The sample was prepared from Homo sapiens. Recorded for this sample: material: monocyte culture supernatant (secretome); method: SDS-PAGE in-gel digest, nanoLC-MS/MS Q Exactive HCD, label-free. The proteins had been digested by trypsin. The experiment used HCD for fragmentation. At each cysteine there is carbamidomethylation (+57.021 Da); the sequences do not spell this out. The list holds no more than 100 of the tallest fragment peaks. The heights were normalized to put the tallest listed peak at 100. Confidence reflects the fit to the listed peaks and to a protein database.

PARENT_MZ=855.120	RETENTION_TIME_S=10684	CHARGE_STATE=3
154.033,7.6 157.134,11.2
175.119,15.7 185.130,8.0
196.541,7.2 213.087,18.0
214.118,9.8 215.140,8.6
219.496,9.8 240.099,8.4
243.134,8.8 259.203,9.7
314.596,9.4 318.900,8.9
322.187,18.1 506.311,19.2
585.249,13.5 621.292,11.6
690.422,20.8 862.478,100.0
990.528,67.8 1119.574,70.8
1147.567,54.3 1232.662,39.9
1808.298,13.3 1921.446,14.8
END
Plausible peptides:
1. VNTFSALAN(deam)IDLALEQGDALALFR (confidence 0.50)
2. VN(deam)TFSALANIDLALEQGDALALFR (confidence 0.40)
The peaks do not settle the modification site.
From protein: Ras GTPase-activating-like protein IQGAP1 (IQGAP1, P46940)
Identified fragments (top candidate): 862.478 -> y8 | 1119.574 -> y10 | 990.528 -> y9 | 1147.567 -> b11 | 1232.662 -> y11 | 690.422 -> y6 | 506.311 -> y4 | 322.187 -> y2 | 175.119 -> y1 | 157.134 -> internal AL-CO | 214.118 -> b2 | 243.134 -> internal LE | 215.140 -> internal LE-CO | 185.130 -> internal AL